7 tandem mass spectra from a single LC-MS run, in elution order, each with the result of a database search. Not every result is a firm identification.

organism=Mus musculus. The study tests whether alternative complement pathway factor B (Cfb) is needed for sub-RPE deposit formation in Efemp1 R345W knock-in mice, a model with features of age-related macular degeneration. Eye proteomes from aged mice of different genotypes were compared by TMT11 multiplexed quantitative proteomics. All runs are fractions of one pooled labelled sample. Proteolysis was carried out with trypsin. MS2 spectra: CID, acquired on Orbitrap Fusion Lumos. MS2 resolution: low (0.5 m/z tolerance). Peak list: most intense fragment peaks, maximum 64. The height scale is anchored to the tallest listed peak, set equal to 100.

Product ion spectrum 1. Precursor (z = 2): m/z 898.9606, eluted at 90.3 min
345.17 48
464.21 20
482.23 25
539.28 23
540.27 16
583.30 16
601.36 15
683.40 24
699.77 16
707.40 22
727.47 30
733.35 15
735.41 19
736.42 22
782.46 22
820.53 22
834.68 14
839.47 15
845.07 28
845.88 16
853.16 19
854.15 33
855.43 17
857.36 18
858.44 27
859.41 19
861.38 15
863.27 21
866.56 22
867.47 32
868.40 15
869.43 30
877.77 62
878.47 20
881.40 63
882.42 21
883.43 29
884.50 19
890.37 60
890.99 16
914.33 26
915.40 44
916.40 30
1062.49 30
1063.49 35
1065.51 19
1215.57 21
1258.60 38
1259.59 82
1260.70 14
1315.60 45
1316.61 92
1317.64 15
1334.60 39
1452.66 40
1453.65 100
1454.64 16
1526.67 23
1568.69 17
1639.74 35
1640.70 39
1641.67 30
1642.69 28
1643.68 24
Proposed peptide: [+229.1629]-DHGPVFGPC[+57.0215]SQ[+0.9840]LPR, probability 0.70
Peak identities:
345.17 48 b1
464.21 20 b2-H2O
482.23 25 b2
539.28 23 b3
540.27 16 ?
583.30 16 y5-H2O
601.36 15 y5
683.40 24 ?
699.77 16 ?
707.40 22 a5
727.47 30 ?
733.35 15 ?
735.41 19 b5
736.42 22 ?
782.46 22 ?
820.53 22 ?
834.68 14 ?
839.47 15 ?
845.07 28 ?
845.88 16 ?
853.16 19 ?
854.15 33 ?
855.43 17 ?
857.36 18 ?
858.44 27 y7
859.41 19 y7 isotope
861.38 15 ?
863.27 21 ?
866.56 22 ?
867.47 32 ?
868.40 15 ?
869.43 30 ?
877.77 62 ?
878.47 20 ?
881.40 63 ?
882.42 21 b6
883.43 29 ?
884.50 19 ?
890.37 60 precursor-H2O^2+
890.99 16 ?
914.33 26 ?
915.40 44 y8
916.40 30 y8 isotope
1062.49 30 y9
1063.49 35 ?
1065.51 19 ?
1215.57 21 ?
1258.60 38 y11
1259.59 82 ?
1260.70 14 ?
1315.60 45 y12
1316.61 92 ?
1317.64 15 ?
1334.60 39 ?
1452.66 40 y13
1453.65 100 ?
1454.64 16 ?
1526.67 23 ?
1568.69 17 ?
1639.74 35 ?
1640.70 39 ?
1641.67 30 ?
1642.69 28 ?
1643.68 24 ?

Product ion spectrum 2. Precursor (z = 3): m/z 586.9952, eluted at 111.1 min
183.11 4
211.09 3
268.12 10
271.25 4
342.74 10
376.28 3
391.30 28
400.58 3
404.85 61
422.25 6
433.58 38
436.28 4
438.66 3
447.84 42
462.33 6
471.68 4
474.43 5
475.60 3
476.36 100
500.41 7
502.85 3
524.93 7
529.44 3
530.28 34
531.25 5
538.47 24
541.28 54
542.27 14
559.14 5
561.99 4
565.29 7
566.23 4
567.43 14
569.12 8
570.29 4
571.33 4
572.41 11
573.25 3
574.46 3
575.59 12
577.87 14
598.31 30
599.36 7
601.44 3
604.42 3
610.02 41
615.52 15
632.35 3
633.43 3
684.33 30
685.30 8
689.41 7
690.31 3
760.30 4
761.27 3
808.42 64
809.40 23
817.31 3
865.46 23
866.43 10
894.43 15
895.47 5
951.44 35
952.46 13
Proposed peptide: [+229.1629]-EGNPGPLGPIGPP[+15.9949]GVR, probability 0.35
Peak identities:
183.11 4 ?
211.09 3 ?
268.12 10 ?
271.25 4 ?
342.74 10 b5^2+
376.28 3 ?
391.30 28 b6^2+
400.58 3 ?
404.85 61 y8^2+
422.25 6 ?
433.58 38 y9^2+
436.28 4 ?
438.66 3 ?
447.84 42 b7^2+
462.33 6 ?
471.68 4 ?
474.43 5 ?
475.60 3 ?
476.36 100 b8^2+
500.41 7 ?
502.85 3 ?
524.93 7 b9^2+
529.44 3 ?
530.28 34 b3
531.25 5 b3 isotope
538.47 24 y11^2+
541.28 54 y5
542.27 14 y5 isotope
559.14 5 ?
561.99 4 ?
565.29 7 ?
566.23 4 ?
567.43 14 ?
569.12 8 ?
570.29 4 ?
571.33 4 ?
572.41 11 b10-H2O^2+
573.25 3 ?
574.46 3 ?
575.59 12 ?
577.87 14 ?
598.31 30 y6
599.36 7 ?
601.44 3 ?
604.42 3 ?
610.02 41 b11^2+
615.52 15 y13^2+
632.35 3 ?
633.43 3 ?
684.33 30 b5
685.30 8 b5 isotope
689.41 7 ?
690.31 3 ?
760.30 4 ?
761.27 3 ?
808.42 64 y8
809.40 23 y8 isotope
817.31 3 ?
865.46 23 y9
866.43 10 y9 isotope
894.43 15 b7
895.47 5 b7 isotope
951.44 35 b8
952.46 13 b8 isotope

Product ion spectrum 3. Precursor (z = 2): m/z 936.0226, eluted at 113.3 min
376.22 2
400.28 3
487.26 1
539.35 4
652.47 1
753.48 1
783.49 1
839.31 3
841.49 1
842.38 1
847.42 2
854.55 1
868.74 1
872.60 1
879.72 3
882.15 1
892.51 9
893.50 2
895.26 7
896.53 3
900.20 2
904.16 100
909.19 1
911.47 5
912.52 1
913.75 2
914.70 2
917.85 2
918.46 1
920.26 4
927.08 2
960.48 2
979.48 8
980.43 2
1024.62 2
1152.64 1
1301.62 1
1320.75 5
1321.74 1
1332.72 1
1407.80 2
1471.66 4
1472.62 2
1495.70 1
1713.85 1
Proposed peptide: [+229.1629]-SM[+15.9949]SPAQLGTTIYK[+229.1629], probability 0.90
Peak identities:
376.22 2 ?
400.28 3 ?
487.26 1 ?
539.35 4 y2
652.47 1 y3
753.48 1 y4
783.49 1 ?
839.31 3 ?
841.49 1 ?
842.38 1 ?
847.42 2 b6
854.55 1 y5
868.74 1 ?
872.60 1 ?
879.72 3 ?
882.15 1 ?
892.51 9 ?
893.50 2 ?
895.26 7 ?
896.53 3 ?
900.20 2 ?
904.16 100 ?
909.19 1 ?
911.47 5 y6
912.52 1 y6 isotope
913.75 2 ?
914.70 2 ?
917.85 2 ?
918.46 1 ?
920.26 4 ?
927.08 2 ?
960.48 2 b7
979.48 8 ?
980.43 2 ?
1024.62 2 y7
1152.64 1 ?
1301.62 1 ?
1320.75 5 y10
1321.74 1 y10 isotope
1332.72 1 b11
1407.80 2 ?
1471.66 4 ?
1472.62 2 ?
1495.70 1 ?
1713.85 1 ?

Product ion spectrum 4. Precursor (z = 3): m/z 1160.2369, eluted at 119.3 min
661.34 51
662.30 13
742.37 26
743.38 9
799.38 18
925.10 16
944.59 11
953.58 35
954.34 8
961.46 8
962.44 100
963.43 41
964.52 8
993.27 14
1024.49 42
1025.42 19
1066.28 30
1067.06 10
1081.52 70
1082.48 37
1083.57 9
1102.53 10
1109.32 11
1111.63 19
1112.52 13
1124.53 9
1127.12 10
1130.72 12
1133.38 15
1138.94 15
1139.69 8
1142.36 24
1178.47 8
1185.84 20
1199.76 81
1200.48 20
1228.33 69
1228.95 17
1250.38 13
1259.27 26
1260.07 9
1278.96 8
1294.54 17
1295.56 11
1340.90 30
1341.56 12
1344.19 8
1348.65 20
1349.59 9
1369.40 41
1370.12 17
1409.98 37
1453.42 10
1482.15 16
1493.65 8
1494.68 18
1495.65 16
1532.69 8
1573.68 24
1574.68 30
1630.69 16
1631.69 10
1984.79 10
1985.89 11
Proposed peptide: [+229.1629]-GETGPAGPQGPP[+15.9949]GPQGPSGLSIQGM[+15.9949]P[+15.9949]GMP[+15.9949]GDK[+229.1629], probability 0.60
Peak identities:
661.34 51 y4
662.30 13 y4 isotope
742.37 26 b6
743.38 9 b6 isotope
799.38 18 b7
925.10 16 y16^2+
944.59 11 y17-H2O^2+ or y7-H2O
953.58 35 y17^2+
954.34 8 ?
961.46 8 ?
962.44 100 y7
963.43 41 y7 isotope
964.52 8 ?
993.27 14 b20^2+
1024.49 42 b9
1025.42 19 b9 isotope
1066.28 30 y19^2+
1067.06 10 ?
1081.52 70 b10
1082.48 37 b10 isotope
1083.57 9 ?
1102.53 10 ?
1109.32 11 ?
1111.63 19 ?
1112.52 13 ?
1124.53 9 ?
1127.12 10 ?
1130.72 12 ?
1133.38 15 ?
1138.94 15 ?
1139.69 8 ?
1142.36 24 ?
1178.47 8 b11
1185.84 20 b24^2+
1199.76 81 y22^2+
1200.48 20 ?
1228.33 69 y23^2+
1228.95 17 ?
1250.38 13 ?
1259.27 26 b25^2+
1260.07 9 ?
1278.96 8 ?
1294.54 17 y10
1295.56 11 y10 isotope
1340.90 30 y25^2+
1341.56 12 ?
1344.19 8 b27^2+
1348.65 20 b13
1349.59 9 b13 isotope
1369.40 41 y26^2+
1370.12 17 ?
1409.98 37 b28^2+
1453.42 10 y28^2+
1482.15 16 y29^2+
1493.65 8 ?
1494.68 18 y12
1495.65 16 y12 isotope
1532.69 8 y30^2+
1573.68 24 b15
1574.68 30 b15 isotope
1630.69 16 b16
1631.69 10 b16 isotope
1984.79 10 ?
1985.89 11 ?

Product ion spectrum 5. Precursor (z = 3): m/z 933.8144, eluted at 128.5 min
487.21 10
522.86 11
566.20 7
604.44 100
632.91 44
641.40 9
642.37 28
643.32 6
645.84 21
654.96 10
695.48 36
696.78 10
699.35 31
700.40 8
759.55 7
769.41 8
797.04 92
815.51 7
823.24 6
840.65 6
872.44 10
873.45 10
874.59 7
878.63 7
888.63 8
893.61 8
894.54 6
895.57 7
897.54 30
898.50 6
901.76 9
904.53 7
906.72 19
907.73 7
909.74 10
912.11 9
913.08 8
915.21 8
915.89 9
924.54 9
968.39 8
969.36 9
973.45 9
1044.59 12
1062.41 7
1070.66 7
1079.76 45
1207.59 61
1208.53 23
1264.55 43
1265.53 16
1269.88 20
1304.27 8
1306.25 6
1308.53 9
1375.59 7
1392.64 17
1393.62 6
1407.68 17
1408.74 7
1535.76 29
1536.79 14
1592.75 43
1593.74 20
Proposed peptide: [+229.1629]-QGLLQGM[+15.9949]AYTVQGP[+15.9949]P[+15.9949]GPQGPP[+15.9949]GISR, probability 0.65
Peak identities:
487.21 10 b7^2+
522.86 11 b8^2+
566.20 7 ?
604.44 100 y12^2+
632.91 44 y13^2+
641.40 9 b4
642.37 28 y6
643.32 6 y6 isotope
645.84 21 ?
654.96 10 b10^2+
695.48 36 ?
696.78 10 y14^2+
699.35 31 y7
700.40 8 y7 isotope
759.55 7 b12-H2O^2+
769.41 8 b5
797.04 92 y16^2+ or b13^2+
815.51 7 ?
823.24 6 ?
840.65 6 ?
872.44 10 ?
873.45 10 ?
874.59 7 ?
878.63 7 y17^2+
888.63 8 ?
893.61 8 ?
894.54 6 ?
895.57 7 ?
897.54 30 ?
898.50 6 ?
901.76 9 ?
904.53 7 ?
906.72 19 ?
907.73 7 ?
909.74 10 b15^2+
912.11 9 ?
913.08 8 ?
915.21 8 ?
915.89 9 ?
924.54 9 y9
968.39 8 ?
969.36 9 ?
973.45 9 b7
1044.59 12 b8
1062.41 7 ?
1070.66 7 b19-H2O^2+
1079.76 45 b19^2+ or y21^2+
1207.59 61 y12 or b9
1208.53 23 ?
1264.55 43 y13
1265.53 16 y13 isotope
1269.88 20 b23^2+
1304.27 8 b24-H2O^2+
1306.25 6 ?
1308.53 9 b10
1375.59 7 y14-NH3
1392.64 17 y14
1393.62 6 y14 isotope
1407.68 17 b11
1408.74 7 b11 isotope
1535.76 29 b12
1536.79 14 b12 isotope
1592.75 43 y16 or b13
1593.74 20 ?

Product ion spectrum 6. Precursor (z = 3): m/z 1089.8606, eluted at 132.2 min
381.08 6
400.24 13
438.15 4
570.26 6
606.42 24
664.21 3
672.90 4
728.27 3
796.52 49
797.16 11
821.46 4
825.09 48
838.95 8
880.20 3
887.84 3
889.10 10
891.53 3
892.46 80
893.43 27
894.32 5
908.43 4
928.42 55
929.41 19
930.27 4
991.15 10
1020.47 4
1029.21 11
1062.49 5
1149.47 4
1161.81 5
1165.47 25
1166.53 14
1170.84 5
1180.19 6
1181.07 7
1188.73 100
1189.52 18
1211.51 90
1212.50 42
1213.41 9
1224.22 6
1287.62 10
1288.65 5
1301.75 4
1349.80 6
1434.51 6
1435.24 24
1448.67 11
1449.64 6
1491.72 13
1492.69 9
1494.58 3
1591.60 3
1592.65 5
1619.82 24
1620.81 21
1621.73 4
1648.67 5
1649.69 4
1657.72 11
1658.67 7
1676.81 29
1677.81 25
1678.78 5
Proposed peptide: [+229.1629]-GLP[+15.9949]GPPGAP[+15.9949]GPQGFQGPPGEPGEP[+15.9949]GGSGPMGPR, probability 0.25
Peak identities:
381.08 6 ?
400.24 13 b2
438.15 4 ?
570.26 6 b4
606.42 24 y13^2+
664.21 3 ?
672.90 4 ?
728.27 3 ?
796.52 49 y17^2+
797.16 11 ?
821.46 4 b7
825.09 48 y18^2+
838.95 8 b16^2+
880.20 3 ?
887.84 3 ?
889.10 10 y19^2+
891.53 3 ?
892.46 80 b8
893.43 27 b8 isotope
894.32 5 ?
908.43 4 ?
928.42 55 y10
929.41 19 y10 isotope
930.27 4 ?
991.15 10 y21^2+
1020.47 4 ?
1029.21 11 b20^2+
1062.49 5 b10
1149.47 4 ?
1161.81 5 ?
1165.47 25 ?
1166.53 14 ?
1170.84 5 ?
1180.19 6 ?
1181.07 7 ?
1188.73 100 y25^2+
1189.52 18 ?
1211.51 90 y13
1212.50 42 y13 isotope
1213.41 9 ?
1224.22 6 y26^2+
1287.62 10 b12
1288.65 5 b12 isotope
1301.75 4 ?
1349.80 6 y29^2+
1434.51 6 y31^2+
1435.24 24 ?
1448.67 11 ?
1449.64 6 ?
1491.72 13 b14
1492.69 9 b14 isotope
1494.58 3 y16
1591.60 3 y17
1592.65 5 ?
1619.82 24 b15
1620.81 21 b15 isotope
1621.73 4 ?
1648.67 5 y18
1649.69 4 y18 isotope
1657.72 11 ?
1658.67 7 ?
1676.81 29 b16
1677.81 25 b16 isotope
1678.78 5 ?

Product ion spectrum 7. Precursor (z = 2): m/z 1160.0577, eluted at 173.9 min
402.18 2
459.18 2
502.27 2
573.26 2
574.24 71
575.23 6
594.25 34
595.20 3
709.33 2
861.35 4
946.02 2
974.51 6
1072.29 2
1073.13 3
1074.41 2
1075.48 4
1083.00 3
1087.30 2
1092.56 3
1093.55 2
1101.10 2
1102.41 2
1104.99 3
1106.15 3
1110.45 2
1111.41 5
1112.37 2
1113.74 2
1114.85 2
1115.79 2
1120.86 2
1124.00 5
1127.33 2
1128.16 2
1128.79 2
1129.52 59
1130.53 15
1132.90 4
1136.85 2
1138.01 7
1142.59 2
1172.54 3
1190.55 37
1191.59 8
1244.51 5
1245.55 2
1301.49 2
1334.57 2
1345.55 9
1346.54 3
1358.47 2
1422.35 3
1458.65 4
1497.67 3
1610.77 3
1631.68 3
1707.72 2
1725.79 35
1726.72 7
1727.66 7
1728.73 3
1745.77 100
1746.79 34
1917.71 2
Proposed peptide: [+229.1629]-ATGDPW[+3.9949]LTDGSYLDGSGFAR, probability 0.90
Peak identities:
402.18 2 b2
459.18 2 b3
502.27 2 ?
573.26 2 ?
574.24 71 b4
575.23 6 b4 isotope
594.25 34 y6
595.20 3 y6 isotope
709.33 2 y7
861.35 4 b6
946.02 2 ?
974.51 6 b7
1072.29 2 ?
1073.13 3 ?
1074.41 2 ?
1075.48 4 b8
1083.00 3 ?
1087.30 2 ?
1092.56 3 ?
1093.55 2 ?
1101.10 2 ?
1102.41 2 ?
1104.99 3 ?
1106.15 3 ?
1110.45 2 ?
1111.41 5 y11-H2O
1112.37 2 ?
1113.74 2 ?
1114.85 2 ?
1115.79 2 ?
1120.86 2 ?
1124.00 5 ?
1127.33 2 ?
1128.16 2 ?
1128.79 2 ?
1129.52 59 y11
1130.53 15 y11 isotope
1132.90 4 ?
1136.85 2 ?
1138.01 7 ?
1142.59 2 ?
1172.54 3 b9-H2O
1190.55 37 b9
1191.59 8 b9 isotope
1244.51 5 y12
1245.55 2 y12 isotope
1301.49 2 ?
1334.57 2 b11
1345.55 9 y13
1346.54 3 y13 isotope
1358.47 2 ?
1422.35 3 ?
1458.65 4 y14
1497.67 3 b12
1610.77 3 b13
1631.68 3 y15-NH3
1707.72 2 b14-H2O
1725.79 35 b14
1726.72 7 b14 isotope
1727.66 7 ?
1728.73 3 ?
1745.77 100 y16
1746.79 34 y16 isotope
1917.71 2 y18